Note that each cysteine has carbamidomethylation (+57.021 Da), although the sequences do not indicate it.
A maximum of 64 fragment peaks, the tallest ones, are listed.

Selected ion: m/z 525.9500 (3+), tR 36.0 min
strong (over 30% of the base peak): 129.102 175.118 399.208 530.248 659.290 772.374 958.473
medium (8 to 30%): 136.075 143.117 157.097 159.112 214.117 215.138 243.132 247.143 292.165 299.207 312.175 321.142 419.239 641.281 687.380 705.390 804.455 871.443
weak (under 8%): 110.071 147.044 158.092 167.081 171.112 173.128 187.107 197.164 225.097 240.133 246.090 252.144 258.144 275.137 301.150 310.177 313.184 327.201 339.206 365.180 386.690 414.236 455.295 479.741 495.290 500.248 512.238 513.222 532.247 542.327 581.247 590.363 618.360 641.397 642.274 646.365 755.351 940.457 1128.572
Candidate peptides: {"YKGVGISVLEMSHR": "strong, 90%"}
Mods: none
Mass error: +2.7 ppm
Taxon: Homo sapiens
Measured neutral mass: 1574.828 Da
Stretches of unproven order: Y1-K2, G3-V4, G5-I6
Peak labels:
m/z 110.071: imm(H)
m/z 129.102: int GV-CO
m/z 136.075: imm(Y)
m/z 143.117: int GI-CO
m/z 157.097: int GV
m/z 158.092: y(1)-NH3
m/z 159.112: int SV-CO
m/z 171.112: int GI
m/z 175.118: y(1)
m/z 187.107: int SV
m/z 214.117: int GVG
m/z 215.138: int LE-CO
m/z 225.097: int SH
m/z 240.133: int GIS-H2O
m/z 243.132: int LE
m/z 258.144: int GIS
m/z 275.137: b(2)-NH3
m/z 292.165: b(2)
m/z 312.175: y(2)
m/z 321.142: y(5)-H2O++
m/z 327.201: int GVGI
m/z 386.690: y(6)++
m/z 399.208: y(3)
m/z 479.741: y(8)++
m/z 512.238: y(4)-H2O
m/z 513.222: y(4)-NH3
m/z 530.248: y(4)
m/z 590.363: a(6)
m/z 618.360: b(6)
m/z 641.281: y(5)-H2O
m/z 659.290: y(5)
m/z 687.380: b(7)-H2O
m/z 705.390: b(7)
m/z 755.351: y(6)-NH3
m/z 772.374: y(6)
m/z 804.455: b(8)
m/z 871.443: y(7)
m/z 940.457: y(8)-H2O
m/z 958.473: y(8)
m/z 1128.572: y(10)

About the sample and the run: Species: Homo sapiens. Ions fragmented via HCD.